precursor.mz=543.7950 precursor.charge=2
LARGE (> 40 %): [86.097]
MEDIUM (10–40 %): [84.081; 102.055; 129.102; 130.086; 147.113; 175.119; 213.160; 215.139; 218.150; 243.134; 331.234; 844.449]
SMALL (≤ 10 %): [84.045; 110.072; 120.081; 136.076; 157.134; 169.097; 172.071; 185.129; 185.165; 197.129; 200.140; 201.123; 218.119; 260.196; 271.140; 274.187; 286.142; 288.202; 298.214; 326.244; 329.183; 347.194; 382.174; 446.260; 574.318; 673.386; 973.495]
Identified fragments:
y1	147.11
y2	218.15
y3	347.19
y4	446.26
y5	574.32
y6	673.39
y8	844.45
y9	973.50
b2	243.13
y1-H2O	129.10
y1-NH3	130.09
y2-H2O	200.14
y2-NH3	201.12
y3-H2O	329.18
a2	215.14
internal-GN	172.07
internal-GNV	271.14
E-H2O immonium	84.05
K-NH3 immonium	84.08
L/I immonium	86.10
E immonium	102.06
Best hit: LEGNVQVEAK
Probability: 0.99
Modified residues: none | Formula: C46H79N13O17 | Matched intensity: 77% | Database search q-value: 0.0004

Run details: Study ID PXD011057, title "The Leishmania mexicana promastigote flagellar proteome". Sample species: Leishmania mexicana MHOM/GT/2001/U1103. Sample conditions: run type: fraction series; time: promastigote stage; material: deflagellated cell bodies; extract: detergent-soluble (1% octylglucoside supernatant); fraction: gel slice 3. The proteins were cleaved with trypsin. The experiment used Q Exactive as its mass spectrometer.